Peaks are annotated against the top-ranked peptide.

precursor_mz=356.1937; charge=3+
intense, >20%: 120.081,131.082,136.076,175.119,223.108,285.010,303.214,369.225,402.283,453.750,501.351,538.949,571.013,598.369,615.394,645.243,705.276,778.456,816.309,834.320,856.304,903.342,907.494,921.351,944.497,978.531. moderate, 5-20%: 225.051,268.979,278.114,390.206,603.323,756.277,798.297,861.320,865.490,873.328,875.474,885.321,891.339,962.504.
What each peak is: 175.119 [y1]; 303.214 [y2]; 402.283 [y3]; 501.351 [y4]; 615.394 [y5]; 778.456 [y6]; 865.490 [y7]; 598.369 [y5-17]; 136.076 [imm Y]
ID: NSSYNVVKR, 99%
PTMs: none
Formula: C45H75N15O15
Precursor error: +2.4 ppm
Stretches of unproven order: N1-S2

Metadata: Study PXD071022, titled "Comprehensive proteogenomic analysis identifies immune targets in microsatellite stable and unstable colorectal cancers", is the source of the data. The sample was obtained from Homo sapiens. The sample: material: primary tumor tissue (colon); clinical group: colorectal adenocarcinoma; extract: HLA class I peptides (W6/32 immunoprecipitation). These are peptides measured without any protease digest. The instrument was Orbitrap Ascend.